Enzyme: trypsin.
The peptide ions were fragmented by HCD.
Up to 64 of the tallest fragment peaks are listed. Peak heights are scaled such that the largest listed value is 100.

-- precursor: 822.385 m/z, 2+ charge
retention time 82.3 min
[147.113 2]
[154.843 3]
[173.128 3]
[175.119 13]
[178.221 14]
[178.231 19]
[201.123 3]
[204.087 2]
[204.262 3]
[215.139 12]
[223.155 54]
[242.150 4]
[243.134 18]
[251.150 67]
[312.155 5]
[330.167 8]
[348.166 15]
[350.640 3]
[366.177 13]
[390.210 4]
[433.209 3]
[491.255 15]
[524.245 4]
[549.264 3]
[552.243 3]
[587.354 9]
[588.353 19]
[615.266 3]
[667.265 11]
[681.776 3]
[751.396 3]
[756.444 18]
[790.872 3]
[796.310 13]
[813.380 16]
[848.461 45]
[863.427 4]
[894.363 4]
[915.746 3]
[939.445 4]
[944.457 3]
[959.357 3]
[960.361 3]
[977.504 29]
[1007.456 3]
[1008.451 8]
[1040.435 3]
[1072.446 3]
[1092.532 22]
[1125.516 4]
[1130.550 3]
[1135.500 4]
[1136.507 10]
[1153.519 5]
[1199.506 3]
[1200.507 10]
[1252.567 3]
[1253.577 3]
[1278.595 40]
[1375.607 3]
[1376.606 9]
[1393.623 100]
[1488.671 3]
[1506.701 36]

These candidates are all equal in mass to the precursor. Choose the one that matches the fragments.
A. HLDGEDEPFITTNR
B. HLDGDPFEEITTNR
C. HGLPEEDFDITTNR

Which one? A, HLDGEDEPFITTNR. Counting the matched b and y ions gives 16 for A, 10 for B and 6 for C.

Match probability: 99%
Identified fragments:
ion	m/z
y1	175.119
int(IT)	215.139
a2	223.155
b2	251.150
b3-H2O	348.166
b3	366.177
y3	390.210
y4	491.255
a5	524.245
b5	552.243
b6	667.265
b7	796.310
precursor-H2O++	813.380
y7	848.461
y8	977.504
b9	1040.435
y9	1092.532
a10	1125.516
b10-H2O	1135.500
b10	1153.519
y11	1278.595
y12-H2O	1375.607
y12-NH3	1376.606
y12	1393.623
y13	1506.701